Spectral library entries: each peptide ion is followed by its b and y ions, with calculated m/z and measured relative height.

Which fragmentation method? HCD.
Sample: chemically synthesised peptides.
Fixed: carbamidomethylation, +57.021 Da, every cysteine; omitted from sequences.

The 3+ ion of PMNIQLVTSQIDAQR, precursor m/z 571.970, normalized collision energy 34
175.119 <26> y1,
229.101 <7> b2,
301.666 <2> y5^2,
303.178 <7> y2,
343.143 <44> b3,
374.215 <64> y3,
456.228 <36> b4,
489.242 <83> y4,
584.286 <63> b5,
602.326 <74> y5,
697.370 <65> b6,
730.384 <36> y6,
796.439 <13> b7,
817.416 <57> y7,
918.464 <100> y8,
1017.532 <12> y9,
1130.616 <4> y10

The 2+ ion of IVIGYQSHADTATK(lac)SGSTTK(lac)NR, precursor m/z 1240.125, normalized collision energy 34
175.119 <40> y1,
213.160 <73> b2,
289.162 <14> y2,
326.244 <14> b3,
383.265 <27> b4,
489.278 <23> y3,
835.427 <45> y7,
859.919 <24> y15^2,
898.478 <15> b8,
922.459 <91> y8,
1084.542 <19> b10,
1122.575 <59> y9,
1223.623 <70> y10,
1294.660 <53> y11,
1395.707 <86> y12,
1510.734 <82> y13,
1581.771 <100> y14,
1718.830 <55> y15,
1805.862 <49> y16

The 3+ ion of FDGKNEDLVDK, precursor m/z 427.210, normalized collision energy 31
147.113 <100> y1,
262.140 <45> y2,
263.103 <21> b2,
295.163 <17> y5^2,
361.208 <28> y3,
403.669 <4> b7^2,
460.211 <8> b8^2,
480.753 <7> y8^2,
509.264 <47> y9^2,
562.262 <3> b5,
566.778 <87> y10^2,
589.319 <19> y5,
691.305 <2> b6,
718.362 <4> y6,
806.332 <3> b7,
832.405 <28> y7,
919.416 <4> b8,
1017.521 <4> y9